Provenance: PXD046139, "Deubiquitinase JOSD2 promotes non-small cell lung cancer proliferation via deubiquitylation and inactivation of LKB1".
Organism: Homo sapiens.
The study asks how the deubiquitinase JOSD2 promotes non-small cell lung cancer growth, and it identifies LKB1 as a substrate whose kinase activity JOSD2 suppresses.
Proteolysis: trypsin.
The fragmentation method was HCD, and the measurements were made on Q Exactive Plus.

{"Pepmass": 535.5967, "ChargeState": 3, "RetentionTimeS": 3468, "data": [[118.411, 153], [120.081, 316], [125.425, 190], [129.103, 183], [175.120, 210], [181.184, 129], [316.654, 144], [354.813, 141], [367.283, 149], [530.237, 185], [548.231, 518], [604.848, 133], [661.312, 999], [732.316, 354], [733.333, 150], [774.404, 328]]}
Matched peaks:
  175.12 y(1)+
  548.23 y(4)+
  661.31 y(5)+
  774.40 y(6)+
  530.24 b(5)+
  732.32 b(7)+
Possible identities:
1) AAC[Carbamidomethyl]QVMAVLLEEDR 0.90
PTMs: carbamidomethylation on C3 | Molecular formula: C66H113N19O23S2 | Precursor mass error: -1.0 ppm | Share of listed intensity explained: 61% | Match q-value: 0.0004 | Protein: Cytoplasmic dynein 2 intermediate chain 1 (DYNC2I1, Q8WVS4) | Taxon: Homo sapiens | Measured neutral mass: 1603.768 Da